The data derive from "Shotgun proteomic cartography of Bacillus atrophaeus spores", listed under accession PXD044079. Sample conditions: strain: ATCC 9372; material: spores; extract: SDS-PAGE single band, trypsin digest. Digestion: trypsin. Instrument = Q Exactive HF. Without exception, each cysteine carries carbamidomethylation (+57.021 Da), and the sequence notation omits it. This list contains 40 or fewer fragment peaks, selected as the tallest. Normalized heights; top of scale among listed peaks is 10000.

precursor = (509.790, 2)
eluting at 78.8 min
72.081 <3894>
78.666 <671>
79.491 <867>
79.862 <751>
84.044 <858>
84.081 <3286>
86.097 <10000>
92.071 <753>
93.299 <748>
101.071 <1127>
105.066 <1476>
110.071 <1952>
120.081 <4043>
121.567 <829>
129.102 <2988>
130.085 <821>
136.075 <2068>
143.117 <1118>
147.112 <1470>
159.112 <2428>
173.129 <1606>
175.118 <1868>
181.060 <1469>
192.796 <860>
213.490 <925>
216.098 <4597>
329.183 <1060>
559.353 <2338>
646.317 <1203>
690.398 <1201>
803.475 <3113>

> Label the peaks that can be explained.
175.118: y1 +R
559.353: y5
690.398: y6 +M
803.475: y7 +L
216.098: b2 +SQ
329.183: b3 +L
84.044: imm(Q-NH3)
86.097: imm(L/I)
101.071: imm(Q)

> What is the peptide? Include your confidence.
SQLMGIITR (prob. 98%)